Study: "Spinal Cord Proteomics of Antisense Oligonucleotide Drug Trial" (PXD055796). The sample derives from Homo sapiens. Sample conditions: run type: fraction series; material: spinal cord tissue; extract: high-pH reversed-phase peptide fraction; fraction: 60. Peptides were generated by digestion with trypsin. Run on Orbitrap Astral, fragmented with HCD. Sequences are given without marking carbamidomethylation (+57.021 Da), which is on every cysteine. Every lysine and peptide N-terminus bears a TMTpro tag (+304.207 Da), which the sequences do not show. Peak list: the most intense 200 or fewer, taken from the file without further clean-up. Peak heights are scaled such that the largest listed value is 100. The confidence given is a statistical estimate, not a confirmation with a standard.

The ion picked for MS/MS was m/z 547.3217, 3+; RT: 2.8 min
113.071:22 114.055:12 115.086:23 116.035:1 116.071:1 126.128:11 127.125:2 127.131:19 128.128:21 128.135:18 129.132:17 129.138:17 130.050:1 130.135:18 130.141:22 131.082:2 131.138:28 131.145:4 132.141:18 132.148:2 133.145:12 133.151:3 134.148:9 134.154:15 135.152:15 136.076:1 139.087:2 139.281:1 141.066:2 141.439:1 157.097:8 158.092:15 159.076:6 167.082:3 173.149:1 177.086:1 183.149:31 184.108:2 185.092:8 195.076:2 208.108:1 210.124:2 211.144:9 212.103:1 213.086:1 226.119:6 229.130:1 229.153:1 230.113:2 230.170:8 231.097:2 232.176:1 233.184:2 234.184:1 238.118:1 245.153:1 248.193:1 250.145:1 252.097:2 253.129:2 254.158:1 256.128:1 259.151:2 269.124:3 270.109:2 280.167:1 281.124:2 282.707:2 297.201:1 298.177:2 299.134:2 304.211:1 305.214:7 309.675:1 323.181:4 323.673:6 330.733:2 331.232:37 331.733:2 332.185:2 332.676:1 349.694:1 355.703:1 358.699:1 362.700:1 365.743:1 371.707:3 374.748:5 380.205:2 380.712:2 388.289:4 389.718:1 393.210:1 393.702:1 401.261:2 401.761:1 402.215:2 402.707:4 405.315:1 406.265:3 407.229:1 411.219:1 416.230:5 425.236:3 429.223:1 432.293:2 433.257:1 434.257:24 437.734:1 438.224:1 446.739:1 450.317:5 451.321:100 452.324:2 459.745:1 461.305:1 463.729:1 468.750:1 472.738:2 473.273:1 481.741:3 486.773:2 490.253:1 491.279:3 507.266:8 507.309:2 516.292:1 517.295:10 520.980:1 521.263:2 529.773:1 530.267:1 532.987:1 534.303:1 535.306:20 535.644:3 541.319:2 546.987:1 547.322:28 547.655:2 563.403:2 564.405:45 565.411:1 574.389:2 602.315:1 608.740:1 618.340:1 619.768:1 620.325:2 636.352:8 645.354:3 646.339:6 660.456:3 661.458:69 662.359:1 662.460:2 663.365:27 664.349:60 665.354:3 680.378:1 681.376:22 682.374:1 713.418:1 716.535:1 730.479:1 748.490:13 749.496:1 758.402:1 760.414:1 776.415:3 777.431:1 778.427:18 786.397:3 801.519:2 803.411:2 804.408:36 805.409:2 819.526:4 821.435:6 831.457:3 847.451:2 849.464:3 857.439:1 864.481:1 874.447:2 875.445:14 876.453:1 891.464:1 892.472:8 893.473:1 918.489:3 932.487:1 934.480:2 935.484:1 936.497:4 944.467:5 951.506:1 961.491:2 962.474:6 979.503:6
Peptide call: ETER(cit)ASPIK (prob. 0.90)
Mods: citrullination on R4 | Molecular formula: C59[13C]14H124N14[15N]4O23 | Error: -0.3 ppm | Share of listed intensity explained: 73% | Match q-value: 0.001 | Measured neutral mass: 1638.943 Da | Residues the ladder does not order: none
Peak labels: reporter ion at 126.128 | reporter ion at 127.125 | reporter ion at 127.131 | reporter ion at 128.128 | reporter ion at 128.135 | reporter ion at 129.132 | reporter ion at 129.138 | reporter ion at 130.135 | reporter ion at 130.141 | AS-CO internal at 131.082 | reporter ion at 131.138 | reporter ion at 131.145 | reporter ion at 132.141 | reporter ion at 132.148 | reporter ion at 133.145 | reporter ion at 133.151 | reporter ion at 134.148 | reporter ion at 134.154 | reporter ion at 135.152 | AS-H2O internal at 141.066 | SP-CO internal at 157.097 | AS internal at 159.076 | SP-H2O internal at 167.082 | PI-CO internal at 183.149 | SP internal at 185.092 | PI internal at 211.144 | TE-H2O internal at 213.086 | R(cit)A internal at 229.130 | TE internal at 231.097 | ASP-H2O internal at 238.118 | ASP internal at 256.128 | SPI-H2O internal at 280.167 | y2++ at 282.707 | SPI internal at 298.177 | intact tag at 305.214 | y3++ at 331.232 | y3++ 13C at 331.733 | y4-H2O++ at 365.743 | y4++ at 374.748 | y5-H2O++ at 401.261 | y5-H2O++ 13C at 401.761 | b4-H2O++ at 402.215 | b4-NH3++ at 402.707 | a1 at 406.265 | b4++ at 411.219 | b1 at 434.257 | b5-H2O++ at 437.734 | b5-NH3++ at 438.224 | b5++ at 446.739 | y1 at 451.321 | y1 13C at 452.324 | b6-NH3++ at 481.741 | b6++ at 490.253 | a2 at 507.309 | b2-H2O at 517.295 | b7-H2O++ at 529.773 | b7-NH3++ at 530.267 | b2 at 535.306 | precursor-H2O+++ at 541.319 | precursor+++ at 547.322 | precursor+++ 13C at 547.655 | y2 at 564.405 | y2 13C at 565.411 | a3 at 636.352 | b3-H2O at 646.339 | y3 at 661.458 | y3 13C at 662.460 | b3 at 664.349 | b3 13C at 665.354 | y4-H2O at 730.479 | y4 at 748.490 | y4 13C at 749.496 | y5-H2O at 801.519 | b4-NH3 at 804.408 | b4-NH3 13C at 805.409 | y5 at 819.526 | b4 at 821.435 | a5 at 864.481 | b5-NH3 at 875.445 | b5-NH3 13C at 876.453 | b5 at 892.472 | b5 13C at 893.473 | a6 at 951.506 | b6-H2O at 961.491 | b6-NH3 at 962.474 | b6 at 979.503